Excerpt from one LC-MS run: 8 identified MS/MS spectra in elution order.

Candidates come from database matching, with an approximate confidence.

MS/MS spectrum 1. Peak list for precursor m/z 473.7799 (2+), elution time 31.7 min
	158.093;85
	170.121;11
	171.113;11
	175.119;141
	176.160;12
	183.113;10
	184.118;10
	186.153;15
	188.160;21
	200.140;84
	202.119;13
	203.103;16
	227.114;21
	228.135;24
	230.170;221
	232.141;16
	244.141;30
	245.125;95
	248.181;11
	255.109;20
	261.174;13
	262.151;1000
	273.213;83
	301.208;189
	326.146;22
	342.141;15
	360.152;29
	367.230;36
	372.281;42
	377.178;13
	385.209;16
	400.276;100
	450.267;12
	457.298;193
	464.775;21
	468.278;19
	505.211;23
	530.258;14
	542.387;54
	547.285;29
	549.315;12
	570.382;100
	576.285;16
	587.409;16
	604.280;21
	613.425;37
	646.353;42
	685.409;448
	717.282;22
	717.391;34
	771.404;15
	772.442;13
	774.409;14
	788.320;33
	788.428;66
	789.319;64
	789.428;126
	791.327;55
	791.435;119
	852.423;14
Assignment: (tmt)-AVGLDSR (almost certain)
Fragment ions:
| m/z | ion |
|---|---|
| 158.09 | y1-NH3 |
| 171.11 | GL internal |
| 175.12 | y1 |
| 230.17 | whole tag |
| 244.14 | y2-H2O |
| 245.13 | y2-NH3 |
| 262.15 | y2 |
| 273.21 | a1 |
| 301.21 | b1 |
| 360.15 | y3-NH3 |
| 372.28 | a2 |
| 377.18 | y3 |
| 385.21 | VGLD internal |
| 400.28 | b2 |
| 457.30 | b3 |
| 464.78 | p-H2O++ |
| 530.26 | y5-NH3 |
| 542.39 | a4 |
| 547.29 | y5 |
| 570.38 | b4 |
| 646.35 | y6 |
| 685.41 | b5 |
| 772.44 | b6 |

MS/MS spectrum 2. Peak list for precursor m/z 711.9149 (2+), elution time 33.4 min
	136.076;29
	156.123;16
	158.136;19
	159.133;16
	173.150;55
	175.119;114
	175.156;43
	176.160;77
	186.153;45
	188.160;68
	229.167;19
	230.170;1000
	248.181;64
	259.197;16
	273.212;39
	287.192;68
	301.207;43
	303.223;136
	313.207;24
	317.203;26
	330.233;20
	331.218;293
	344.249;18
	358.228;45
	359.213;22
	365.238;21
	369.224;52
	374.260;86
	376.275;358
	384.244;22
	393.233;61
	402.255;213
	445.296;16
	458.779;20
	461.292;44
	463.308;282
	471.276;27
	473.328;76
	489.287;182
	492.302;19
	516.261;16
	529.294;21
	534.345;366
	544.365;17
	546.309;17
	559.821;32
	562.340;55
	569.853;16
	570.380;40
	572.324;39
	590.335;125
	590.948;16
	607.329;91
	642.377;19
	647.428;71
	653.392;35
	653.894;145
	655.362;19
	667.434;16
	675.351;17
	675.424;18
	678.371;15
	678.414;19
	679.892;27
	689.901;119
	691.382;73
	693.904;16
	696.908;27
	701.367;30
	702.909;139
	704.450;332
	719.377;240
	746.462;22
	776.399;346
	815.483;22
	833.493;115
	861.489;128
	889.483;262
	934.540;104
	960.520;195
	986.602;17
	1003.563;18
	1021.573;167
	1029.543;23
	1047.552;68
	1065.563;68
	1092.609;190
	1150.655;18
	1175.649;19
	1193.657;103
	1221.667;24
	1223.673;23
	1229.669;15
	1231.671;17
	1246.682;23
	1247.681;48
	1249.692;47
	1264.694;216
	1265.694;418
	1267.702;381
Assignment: (tmt)-TASTEGIASK(tmt) (almost certain)
Fragment ions:
| m/z | ion |
|---|---|
| 230.17 | whole tag |
| 303.22 | a1 |
| 331.22 | b1 |
| 374.26 | a2 |
| 376.28 | y1 |
| 384.24 | b2-H2O |
| 402.26 | b2 |
| 445.30 | y2-H2O |
| 461.29 | a3 |
| 463.31 | y2 |
| 471.28 | b3-H2O |
| 489.29 | b3 |
| 534.35 | y3 |
| 562.34 | a4 |
| 572.32 | b4-H2O |
| 590.34 | b4 |
| 647.43 | y4 |
| 691.38 | a5 |
| 701.37 | b5-H2O |
| 702.91 | p-H2O++ |
| 704.45 | y5 |
| 719.38 | b5 |
| 776.40 | b6 |
| 815.48 | y6-H2O |
| 833.49 | y6 |
| 861.49 | a7 |
| 889.48 | b7 |
| 934.54 | y7 |
| 960.52 | b8 |
| 1003.56 | y8-H2O |
| 1021.57 | y8 |
| 1029.54 | b9-H2O |
| 1047.55 | b9 |
| 1092.61 | y9 |

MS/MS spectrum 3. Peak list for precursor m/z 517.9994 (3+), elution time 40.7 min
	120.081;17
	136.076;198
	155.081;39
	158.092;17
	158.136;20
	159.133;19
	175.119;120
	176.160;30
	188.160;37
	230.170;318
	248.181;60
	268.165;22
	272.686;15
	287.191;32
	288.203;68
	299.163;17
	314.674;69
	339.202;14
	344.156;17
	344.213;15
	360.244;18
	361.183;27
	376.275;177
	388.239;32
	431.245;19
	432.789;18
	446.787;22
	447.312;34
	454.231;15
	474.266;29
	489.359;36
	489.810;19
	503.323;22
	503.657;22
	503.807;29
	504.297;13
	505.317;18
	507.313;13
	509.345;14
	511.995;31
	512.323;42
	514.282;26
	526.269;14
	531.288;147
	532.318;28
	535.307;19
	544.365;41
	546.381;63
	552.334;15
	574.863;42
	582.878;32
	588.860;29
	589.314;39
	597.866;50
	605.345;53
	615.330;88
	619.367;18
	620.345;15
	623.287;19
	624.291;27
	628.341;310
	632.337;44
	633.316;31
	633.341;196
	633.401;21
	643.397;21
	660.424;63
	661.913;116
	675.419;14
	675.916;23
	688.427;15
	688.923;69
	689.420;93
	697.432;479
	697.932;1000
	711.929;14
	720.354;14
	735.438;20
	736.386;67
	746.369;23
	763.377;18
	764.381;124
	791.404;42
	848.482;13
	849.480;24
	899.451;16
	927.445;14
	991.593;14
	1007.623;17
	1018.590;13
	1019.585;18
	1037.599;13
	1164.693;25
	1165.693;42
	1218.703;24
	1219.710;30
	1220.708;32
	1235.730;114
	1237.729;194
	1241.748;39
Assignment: (tmt)-GTFK(tmt)NGLK(tmt) (highly likely)
Fragment ions:
| m/z | ion |
|---|---|
| 120.08 | immonium F |
| 230.17 | whole tag |
| 287.19 | b1 |
| 360.24 | a2 |
| 376.28 | y1 |
| 388.24 | b2 |
| 446.79 | b4++ |
| 489.36 | y2 |
| 503.81 | b5++ |
| 507.31 | a3 |
| 509.35 | y5++ |
| 512.00 | p-H2O+++ |
| 512.32 | p-NH3+++ |
| 532.32 | b6++ |
| 535.31 | b3 |
| 546.38 | y3 |
| 582.88 | y6++ |
| 588.86 | b7++ |
| 633.40 | y7++ |
| 643.40 | y4-NH3 |
| 660.42 | y4 |

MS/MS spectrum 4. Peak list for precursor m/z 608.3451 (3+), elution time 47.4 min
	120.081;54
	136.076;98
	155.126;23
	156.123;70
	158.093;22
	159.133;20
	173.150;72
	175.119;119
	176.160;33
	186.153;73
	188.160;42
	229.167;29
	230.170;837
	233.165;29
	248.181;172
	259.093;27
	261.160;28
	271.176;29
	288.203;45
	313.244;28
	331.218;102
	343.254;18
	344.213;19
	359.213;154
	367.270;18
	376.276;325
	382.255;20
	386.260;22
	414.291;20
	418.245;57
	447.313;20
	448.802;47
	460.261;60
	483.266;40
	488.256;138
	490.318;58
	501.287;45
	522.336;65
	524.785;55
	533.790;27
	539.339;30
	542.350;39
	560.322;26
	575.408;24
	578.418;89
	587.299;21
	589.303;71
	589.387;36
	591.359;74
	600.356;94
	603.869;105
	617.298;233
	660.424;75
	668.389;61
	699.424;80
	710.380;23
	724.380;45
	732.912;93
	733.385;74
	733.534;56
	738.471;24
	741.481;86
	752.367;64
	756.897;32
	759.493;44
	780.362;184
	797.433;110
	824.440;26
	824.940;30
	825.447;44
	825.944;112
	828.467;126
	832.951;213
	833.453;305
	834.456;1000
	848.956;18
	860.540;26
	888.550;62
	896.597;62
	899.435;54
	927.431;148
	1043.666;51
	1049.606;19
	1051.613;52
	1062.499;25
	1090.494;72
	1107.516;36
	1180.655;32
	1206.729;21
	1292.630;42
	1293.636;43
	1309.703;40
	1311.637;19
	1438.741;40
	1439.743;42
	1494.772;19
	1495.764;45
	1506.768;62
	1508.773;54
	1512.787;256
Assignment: (tmt)-EEEYFYK(tmt)K(tmt) (almost certain)
Fragment ions:
| m/z | ion |
|---|---|
| 120.08 | immonium F |
| 136.08 | immonium Y |
| 230.17 | whole tag |
| 331.22 | a1 |
| 359.21 | b1 |
| 367.27 | y2++ |
| 376.28 | y1 |
| 448.80 | y3++ |
| 460.26 | a2 |
| 488.26 | b2 |
| 522.34 | y4++ |
| 589.30 | a3 |
| 603.87 | y5++ |
| 617.30 | b3 |
| 668.39 | y6++ |
| 724.38 | b7++ |
| 732.91 | y7++ |
| 733.53 | y2 |
| 752.37 | a4 |
| 780.36 | b4 |
| 896.60 | y3 |
| 899.44 | a5 |
| 927.43 | b5 |
| 1043.67 | y4 |
| 1062.50 | a6 |
| 1090.49 | b6 |
| 1206.73 | y5 |
Looks chimeric with: (tmt)-AEAVVEHTVAVNK(tmt) [z=3] - y2 490.32, b3 501.29, y3 589.39, b4 600.36, y4 660.42, b5 699.42, y5 759.49, b6 828.47, y6 860.54

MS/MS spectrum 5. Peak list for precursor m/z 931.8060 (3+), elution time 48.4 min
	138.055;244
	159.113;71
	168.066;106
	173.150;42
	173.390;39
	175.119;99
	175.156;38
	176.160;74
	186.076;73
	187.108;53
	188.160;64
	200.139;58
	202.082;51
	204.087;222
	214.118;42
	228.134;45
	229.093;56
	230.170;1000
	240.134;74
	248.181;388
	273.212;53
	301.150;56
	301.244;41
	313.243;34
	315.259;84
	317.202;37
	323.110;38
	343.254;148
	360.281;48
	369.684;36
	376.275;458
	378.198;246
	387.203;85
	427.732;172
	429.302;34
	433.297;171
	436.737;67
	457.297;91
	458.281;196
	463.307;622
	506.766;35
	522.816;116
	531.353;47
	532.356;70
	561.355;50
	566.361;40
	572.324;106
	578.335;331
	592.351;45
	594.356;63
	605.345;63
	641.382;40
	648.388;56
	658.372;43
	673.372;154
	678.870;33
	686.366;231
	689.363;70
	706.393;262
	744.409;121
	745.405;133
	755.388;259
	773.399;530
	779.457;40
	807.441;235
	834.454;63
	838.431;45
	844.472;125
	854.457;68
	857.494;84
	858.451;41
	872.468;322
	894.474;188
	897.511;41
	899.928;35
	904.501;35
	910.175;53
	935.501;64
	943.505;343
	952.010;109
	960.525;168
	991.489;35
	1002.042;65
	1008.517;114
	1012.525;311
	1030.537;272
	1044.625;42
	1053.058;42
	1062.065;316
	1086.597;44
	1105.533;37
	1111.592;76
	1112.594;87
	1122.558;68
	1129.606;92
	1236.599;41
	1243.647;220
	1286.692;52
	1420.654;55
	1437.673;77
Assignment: (tmt)-LDNNSVASVNISNNNNSTQDSK(tmt) (almost certain)
Fragment ions:
| m/z | ion |
|---|---|
| 159.11 | SV-CO internal |
| 187.11 | SV internal |
| 200.14 | NI-CO internal |
| 202.08 | NS internal |
| 214.12 | VN internal |
| 228.13 | NI internal |
| 229.09 | NN internal |
| 230.17 | whole tag |
| 301.15 | NSV internal |
| 315.26 | a1 |
| 343.25 | b1 |
| 376.28 | y1 |
| 458.28 | b2 |
| 463.31 | y2 |
| 572.32 | b3 |
| 578.34 | y3 |
| 658.37 | a4 |
| 686.37 | b4 |
| 689.36 | y4-NH3 |
| 706.39 | y4 |
| 745.41 | a5 |
| 755.39 | b5-H2O |
| 773.40 | b5 |
| 807.44 | y5 |
| 844.47 | a6 |
| 854.46 | b6-H2O |
| 872.47 | b6 |
| 894.47 | y6 |
| 943.51 | b7 |
| 991.49 | y7-NH3 |
| 1008.52 | y7 |
| 1012.53 | b8-H2O |
| 1030.54 | b8 |
| 1105.53 | y8-NH3 |
| 1111.59 | b9-H2O |
| 1112.59 | b9-H2O isotope |
| 1122.56 | y8 |
| 1129.61 | b9 |
| 1236.60 | y9 |
| 1243.65 | b10 |
| 1420.65 | y11-NH3 |
| 1437.67 | y11 |

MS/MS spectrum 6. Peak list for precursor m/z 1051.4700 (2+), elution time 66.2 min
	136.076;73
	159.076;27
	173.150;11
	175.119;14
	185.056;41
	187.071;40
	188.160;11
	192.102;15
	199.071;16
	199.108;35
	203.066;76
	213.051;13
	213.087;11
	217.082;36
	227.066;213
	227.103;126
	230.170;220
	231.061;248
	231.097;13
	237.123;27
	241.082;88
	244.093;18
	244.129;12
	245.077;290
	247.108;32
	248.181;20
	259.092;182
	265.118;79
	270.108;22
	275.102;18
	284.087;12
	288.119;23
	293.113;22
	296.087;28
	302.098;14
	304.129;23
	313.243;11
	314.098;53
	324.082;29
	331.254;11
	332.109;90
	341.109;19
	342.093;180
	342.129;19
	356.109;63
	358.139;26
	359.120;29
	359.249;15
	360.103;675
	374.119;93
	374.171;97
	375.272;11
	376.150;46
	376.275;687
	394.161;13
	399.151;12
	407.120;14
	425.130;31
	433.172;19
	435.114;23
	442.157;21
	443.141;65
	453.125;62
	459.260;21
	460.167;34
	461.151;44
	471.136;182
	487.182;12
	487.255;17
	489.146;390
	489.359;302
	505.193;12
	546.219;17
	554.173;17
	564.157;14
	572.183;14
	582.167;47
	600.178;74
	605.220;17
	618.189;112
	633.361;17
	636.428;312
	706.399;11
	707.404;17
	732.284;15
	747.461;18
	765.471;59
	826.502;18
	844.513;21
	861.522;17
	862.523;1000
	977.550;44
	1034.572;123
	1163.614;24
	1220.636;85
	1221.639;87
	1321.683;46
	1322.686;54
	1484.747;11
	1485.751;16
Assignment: (ac)-SDDEEYTGEGDPEFIK(tmt) (almost certain)
Fragment ions:
| m/z | ion |
|---|---|
| 136.08 | immonium Y |
| 159.08 | TG internal |
| 187.07 | GE internal |
| 199.11 | PE-CO internal |
| 203.07 | DD-CO internal |
| 213.09 | DP internal |
| 217.08 | a2 |
| 227.07 | b2-H2O |
| 227.10 | PE internal |
| 230.17 | whole tag |
| 231.06 | DD internal |
| 231.10 | EE-CO internal |
| 237.12 | YT-CO internal |
| 241.08 | EE-H2O internal |
| 244.09 | GEG internal |
| 245.08 | b2 |
| 247.11 | YT-H2O internal |
| 259.09 | EE internal |
| 265.12 | YT internal |
| 270.11 | GDP internal |
| 275.10 | EY-H2O internal |
| 284.09 | EGD-H2O internal |
| 288.12 | TGE internal |
| 293.11 | EY internal |
| 302.10 | EGD internal |
| 332.11 | a3 |
| 342.09 | b3-H2O |
| 342.13 | DPE internal |
| 356.11 | DEE-H2O internal |
| 359.12 | GEGD internal |
| 359.25 | y1-NH3 |
| 360.10 | b3 |
| 374.12 | DEE internal |
| 374.17 | PEF internal |
| 376.15 | EYT-H2O internal |
| 376.28 | y1 |
| 394.16 | EYT internal |
| 399.15 | EGDP internal |
| 461.15 | a4 |
| 471.14 | b4-H2O |
| 487.26 | PEFI internal |
| 489.15 | b4 |
| 489.36 | y2 |
| 600.18 | b5-H2O |
| 618.19 | b5 |
| 636.43 | y3 |
| 747.46 | y4-H2O |
| 765.47 | y4 |
| 844.51 | y5-H2O |
| 862.52 | y5 |
| 977.55 | y6 |
| 1034.57 | y7 |
| 1163.61 | y8 |
| 1220.64 | y9 |
| 1221.64 | y9 isotope |
| 1321.68 | y10 |
| 1322.69 | y10 isotope |
| 1484.75 | y11 |
| 1485.75 | y11 isotope |

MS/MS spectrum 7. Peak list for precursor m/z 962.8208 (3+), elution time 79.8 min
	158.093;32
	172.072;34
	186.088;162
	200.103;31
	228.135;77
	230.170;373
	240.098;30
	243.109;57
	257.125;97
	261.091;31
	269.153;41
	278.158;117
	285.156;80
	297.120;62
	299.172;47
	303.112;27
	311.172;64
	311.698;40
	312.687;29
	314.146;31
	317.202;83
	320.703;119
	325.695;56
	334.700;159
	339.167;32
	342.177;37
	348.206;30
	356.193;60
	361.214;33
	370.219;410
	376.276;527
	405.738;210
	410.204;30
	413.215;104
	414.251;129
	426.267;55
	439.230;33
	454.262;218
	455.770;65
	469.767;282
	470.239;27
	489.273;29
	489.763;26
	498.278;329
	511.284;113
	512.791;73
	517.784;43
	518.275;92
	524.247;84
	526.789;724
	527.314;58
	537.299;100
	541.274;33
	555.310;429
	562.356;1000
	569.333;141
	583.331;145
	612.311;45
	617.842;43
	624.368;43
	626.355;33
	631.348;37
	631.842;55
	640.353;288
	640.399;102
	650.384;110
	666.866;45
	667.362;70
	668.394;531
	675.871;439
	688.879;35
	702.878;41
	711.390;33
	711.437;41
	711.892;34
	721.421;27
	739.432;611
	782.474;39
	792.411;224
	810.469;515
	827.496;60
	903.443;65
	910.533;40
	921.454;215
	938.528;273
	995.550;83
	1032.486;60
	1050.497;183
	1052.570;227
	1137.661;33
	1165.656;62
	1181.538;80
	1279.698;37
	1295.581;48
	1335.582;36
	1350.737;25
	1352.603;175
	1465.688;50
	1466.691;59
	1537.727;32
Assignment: (tmt)-SHTIAAQGGINAALGNMEEDDWK(tmt) (almost certain)
Fragment ions:
| m/z | ion |
|---|---|
| 158.09 | QG-CO internal |
| 172.07 | GN internal |
| 186.09 | QG internal |
| 200.10 | AQ internal |
| 228.14 | IN internal |
| 230.17 | whole tag |
| 243.11 | QGG internal |
| 257.13 | AQG internal |
| 261.09 | ME internal |
| 269.15 | b3-H2O++ |
| 278.16 | b3++ |
| 285.16 | GIN internal |
| 299.17 | INA internal |
| 303.11 | GNM internal |
| 314.15 | AQGG internal |
| 317.20 | b1 |
| 325.70 | b4-H2O++ |
| 334.70 | b4++ |
| 342.18 | GGIN internal |
| 356.19 | QGGI internal |
| 361.21 | b5-H2O++ |
| 370.22 | b5++ |
| 376.28 | y1 |
| 405.74 | b6++ |
| 426.27 | a2 |
| 454.26 | b2 |
| 469.77 | b7++ |
| 489.27 | b8-H2O++ |
| 489.76 | b8-NH3++ |
| 498.28 | b8++ |
| 517.78 | b9-H2O++ |
| 518.28 | b9-NH3++ |
| 526.79 | b9++ |
| 527.31 | a3 |
| 537.30 | b3-H2O |
| 555.31 | b3 |
| 562.36 | y2 |
| 583.33 | b10++ |
| 631.35 | b11-H2O++ |
| 631.84 | b11-NH3++ |
| 640.35 | b11++ |
| 640.40 | a4 |
| 650.38 | b4-H2O |
| 666.87 | b12-H2O++ |
| 667.36 | b12-NH3++ |
| 668.39 | b4 |
| 675.87 | b12++ |
| 702.88 | b13-NH3++ |
| 711.39 | b13++ |
| 711.44 | a5 |
| 711.89 | b13++ isotope |
| 721.42 | b5-H2O |
| 739.43 | b5 |
| 782.47 | a6 |
| 792.41 | y4 |
| 810.47 | b6 |
| 903.44 | y5-H2O |
| 910.53 | a7 |
| 921.45 | y5 |
| 938.53 | b7 |
| 995.55 | b8 |
| 1032.49 | y6-H2O |
| 1050.50 | y6 |
| 1052.57 | b9 |
| 1137.66 | a10 |
| 1165.66 | b10 |
| 1181.54 | y7 |
| 1279.70 | b11 |
| 1295.58 | y8 |
| 1335.58 | y9-NH3 |
| 1350.74 | b12 |
| 1352.60 | y9 |
| 1465.69 | y10 |
| 1466.69 | y10 isotope |

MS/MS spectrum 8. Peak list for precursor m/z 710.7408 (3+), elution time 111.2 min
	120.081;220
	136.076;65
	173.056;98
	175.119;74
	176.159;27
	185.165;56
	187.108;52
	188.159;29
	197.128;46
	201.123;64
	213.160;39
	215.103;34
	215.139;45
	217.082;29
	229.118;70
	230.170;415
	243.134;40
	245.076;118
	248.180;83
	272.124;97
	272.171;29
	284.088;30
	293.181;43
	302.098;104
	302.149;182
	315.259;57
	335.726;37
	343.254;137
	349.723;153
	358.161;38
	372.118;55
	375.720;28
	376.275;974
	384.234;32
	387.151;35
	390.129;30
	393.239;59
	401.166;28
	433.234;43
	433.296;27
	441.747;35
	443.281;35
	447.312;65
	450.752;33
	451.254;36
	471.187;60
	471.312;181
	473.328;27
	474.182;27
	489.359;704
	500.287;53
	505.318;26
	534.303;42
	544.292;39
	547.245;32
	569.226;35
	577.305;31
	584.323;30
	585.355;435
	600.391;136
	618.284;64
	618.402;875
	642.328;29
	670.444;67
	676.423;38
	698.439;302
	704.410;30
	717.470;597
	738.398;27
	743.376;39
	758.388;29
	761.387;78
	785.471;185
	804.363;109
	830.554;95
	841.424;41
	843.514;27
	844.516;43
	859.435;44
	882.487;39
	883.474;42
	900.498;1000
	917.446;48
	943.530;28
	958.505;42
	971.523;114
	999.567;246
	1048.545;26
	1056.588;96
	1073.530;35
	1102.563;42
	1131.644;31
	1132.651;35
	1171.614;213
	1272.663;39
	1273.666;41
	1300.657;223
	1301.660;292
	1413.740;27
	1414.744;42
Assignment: (tmt)-IQNLSDVGDELVEIK(tmt) (almost certain)
Fragment ions:
| m/z | ion |
|---|---|
| 173.06 | GD internal |
| 185.17 | LV-CO internal |
| 187.11 | DV-CO internal |
| 201.12 | LS internal |
| 213.16 | LV internal |
| 215.10 | DV internal |
| 215.14 | EL-CO internal |
| 217.08 | DE-CO internal |
| 229.12 | VE internal |
| 230.17 | whole tag |
| 243.13 | EL internal |
| 245.08 | DE internal |
| 272.12 | DVG internal |
| 284.09 | GDE-H2O internal |
| 302.10 | GDE internal |
| 315.26 | a1 |
| 343.25 | b1 |
| 358.16 | DEL internal |
| 376.28 | y1 |
| 387.15 | DVGD internal |
| 401.17 | VGDE internal |
| 471.31 | b2 |
| 489.36 | y2 |
| 585.36 | b3 |
| 600.39 | y3-H2O |
| 618.40 | y3 |
| 670.44 | a4 |
| 698.44 | b4 |
| 717.47 | y4 |
| 785.47 | b5 |
| 830.55 | y5 |
| 882.49 | b6-H2O |
| 883.47 | b6-NH3 |
| 900.50 | b6 |
| 999.57 | b7 |
| 1056.59 | b8 |
| 1131.64 | y8 |
| 1132.65 | y8 isotope |
| 1171.61 | b9 |
| 1272.66 | a10 |
| 1273.67 | a10 isotope |
| 1300.66 | b10 |
| 1301.66 | b10 isotope |
| 1413.74 | b11 |
| 1414.74 | b11 isotope |

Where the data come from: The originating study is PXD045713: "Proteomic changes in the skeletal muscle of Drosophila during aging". The sample material stems from Drosophila melanogaster. The sample: run type: fraction series; strain: w1118; material: thorax (skeletal muscle), male; mixed conditions: age 1 week and 8 weeks; fraction: 14. Digestion enzyme: trypsin. Instrument and fragmentation method: Orbitrap Fusion, HCD.